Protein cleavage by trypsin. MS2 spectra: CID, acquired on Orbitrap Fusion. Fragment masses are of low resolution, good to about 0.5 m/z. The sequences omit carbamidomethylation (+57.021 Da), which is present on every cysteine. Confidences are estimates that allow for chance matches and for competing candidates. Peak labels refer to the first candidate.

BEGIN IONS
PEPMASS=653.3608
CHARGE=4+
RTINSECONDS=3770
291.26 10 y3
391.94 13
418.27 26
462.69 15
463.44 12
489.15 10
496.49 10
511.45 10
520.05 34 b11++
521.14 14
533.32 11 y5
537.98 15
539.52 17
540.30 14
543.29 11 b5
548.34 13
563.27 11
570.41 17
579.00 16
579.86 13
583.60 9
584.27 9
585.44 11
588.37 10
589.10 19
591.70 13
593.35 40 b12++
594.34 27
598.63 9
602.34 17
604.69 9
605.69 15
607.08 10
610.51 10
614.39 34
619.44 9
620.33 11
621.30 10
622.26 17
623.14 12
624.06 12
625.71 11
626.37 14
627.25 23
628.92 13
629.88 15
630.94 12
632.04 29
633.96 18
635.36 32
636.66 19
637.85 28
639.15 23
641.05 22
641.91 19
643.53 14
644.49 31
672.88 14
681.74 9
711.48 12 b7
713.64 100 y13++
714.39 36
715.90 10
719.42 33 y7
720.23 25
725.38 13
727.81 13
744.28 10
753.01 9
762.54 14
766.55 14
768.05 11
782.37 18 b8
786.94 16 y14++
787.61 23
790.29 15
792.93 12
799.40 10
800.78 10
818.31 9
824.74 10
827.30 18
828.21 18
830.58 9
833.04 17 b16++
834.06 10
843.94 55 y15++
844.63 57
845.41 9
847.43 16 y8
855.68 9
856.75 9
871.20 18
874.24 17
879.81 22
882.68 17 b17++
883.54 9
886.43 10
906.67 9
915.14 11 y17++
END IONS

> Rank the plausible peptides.
SKPETPAAAANFLRPIVQADLESGK
Conf.: confident